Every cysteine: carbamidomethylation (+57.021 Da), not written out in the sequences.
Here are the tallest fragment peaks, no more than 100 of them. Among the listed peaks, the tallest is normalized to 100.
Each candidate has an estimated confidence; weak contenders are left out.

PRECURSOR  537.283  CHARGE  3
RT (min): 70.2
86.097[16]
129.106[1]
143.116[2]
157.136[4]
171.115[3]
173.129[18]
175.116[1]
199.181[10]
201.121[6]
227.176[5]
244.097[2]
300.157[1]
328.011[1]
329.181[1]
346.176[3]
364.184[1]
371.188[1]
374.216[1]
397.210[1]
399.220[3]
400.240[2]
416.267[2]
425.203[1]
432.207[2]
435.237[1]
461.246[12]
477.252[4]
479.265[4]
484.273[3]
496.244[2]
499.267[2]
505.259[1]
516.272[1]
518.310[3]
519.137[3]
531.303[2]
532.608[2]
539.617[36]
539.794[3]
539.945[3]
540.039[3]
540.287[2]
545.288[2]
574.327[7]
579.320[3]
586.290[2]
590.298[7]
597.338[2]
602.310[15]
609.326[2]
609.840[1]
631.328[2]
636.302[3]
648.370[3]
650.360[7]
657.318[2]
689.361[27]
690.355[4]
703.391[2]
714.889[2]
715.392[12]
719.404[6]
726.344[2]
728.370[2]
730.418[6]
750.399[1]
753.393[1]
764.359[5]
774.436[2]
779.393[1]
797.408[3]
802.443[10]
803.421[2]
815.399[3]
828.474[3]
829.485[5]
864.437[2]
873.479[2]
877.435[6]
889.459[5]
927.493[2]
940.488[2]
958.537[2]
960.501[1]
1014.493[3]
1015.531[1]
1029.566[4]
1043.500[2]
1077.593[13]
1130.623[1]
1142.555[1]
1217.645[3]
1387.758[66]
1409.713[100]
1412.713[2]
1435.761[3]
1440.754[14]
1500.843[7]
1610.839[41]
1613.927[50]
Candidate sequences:
  SIGPLQHLQMAQMR, 0.99
Mods: none
Calculated mass: 1608.8229 Da
Backbone bonds with an ion: 8 of 13
Protein match: Apolipoprotein N-acyltransferase (lnt, A0A5E6MWK0)
Residues: 419-432
Observed mass: 1608.827 Da
Residues whose order the peaks leave open: S1-I2, G3-L5, A11-M13
What each peak is: {"y1": 175.116, "y4": 505.259, "y5": 636.302, "y6": 764.359, "y7": 877.435, "y8": 1014.493, "y9": 1142.555, "y12": 1409.713, "b2": 201.121, "y13-17^2": 753.393, "b6-17": 579.320, "b7-18": 715.392, "b8-18": 828.474, "b9-17^2": 479.265, "a2": 173.129, "Imm-L/I": 86.097}

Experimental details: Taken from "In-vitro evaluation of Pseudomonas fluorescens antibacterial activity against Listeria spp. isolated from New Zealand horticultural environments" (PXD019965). Origin (species): Pseudomonas fluorescens. Experimental condition: material: cells; medium: BHI broth; time: 24 h growth; extract: whole-cell lysate, tryptic digest. Digestion protease: trypsin. Instrument for these spectra: TripleTOF 6600.